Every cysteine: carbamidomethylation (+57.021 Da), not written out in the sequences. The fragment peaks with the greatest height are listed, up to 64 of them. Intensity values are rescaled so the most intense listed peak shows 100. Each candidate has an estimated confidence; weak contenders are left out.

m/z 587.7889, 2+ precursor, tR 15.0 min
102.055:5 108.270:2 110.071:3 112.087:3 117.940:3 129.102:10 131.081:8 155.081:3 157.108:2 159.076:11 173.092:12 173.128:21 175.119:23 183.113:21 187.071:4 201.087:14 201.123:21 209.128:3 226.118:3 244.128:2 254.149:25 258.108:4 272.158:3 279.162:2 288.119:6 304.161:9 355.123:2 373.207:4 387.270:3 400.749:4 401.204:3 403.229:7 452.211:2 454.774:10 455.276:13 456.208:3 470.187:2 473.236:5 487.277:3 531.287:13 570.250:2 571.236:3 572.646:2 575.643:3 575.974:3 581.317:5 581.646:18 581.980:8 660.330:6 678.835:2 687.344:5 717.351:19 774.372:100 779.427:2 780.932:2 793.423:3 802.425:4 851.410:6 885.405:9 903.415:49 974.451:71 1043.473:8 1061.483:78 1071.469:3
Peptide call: ISAEGGEQVER
Est. probability: 0.99
Theoretical neutral mass: 1173.5626 Da | Cleavages seen: 10 of 10 | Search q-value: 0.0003 | Protein: Apolipoprotein L2 (APOL2, Q9BQE5) | Precursor neutral mass: 1173.563 Da | Order not shown by the fragments: none
Interpreted peaks: {"immonium E": 102.055, "immonium R-17": 112.087, "SA-28 internal": 131.081, "y1-18": 157.108, "SA internal": 159.076, "AE-28 internal": 173.092, "a2": 173.128, "y1": 175.119, "b2-18": 183.113, "EG internal": 187.071, "AE internal": 201.087, "b2": 201.123, "b3-18": 254.149, "EQ internal": 258.108, "b3": 272.158, "SAE internal": 288.119, "y2": 304.161, "a4": 373.207, "b4": 401.204, "y3": 403.229, "y8(2+)": 452.211, "y4": 531.287, "y5": 660.330, "y6": 717.351, "y7": 774.372, "y8-18": 885.405, "y8": 903.415, "y9": 974.451, "y10-18": 1043.473, "y10": 1061.483}

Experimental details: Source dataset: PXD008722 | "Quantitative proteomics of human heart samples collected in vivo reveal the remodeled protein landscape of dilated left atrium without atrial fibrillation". Derived from Homo sapiens. Sample conditions: material: right atrium biopsy; clinical group: mitral valve regurgitation; fraction: 4. Proteolytic enzyme: trypsin. Setup: Q Exactive, HCD.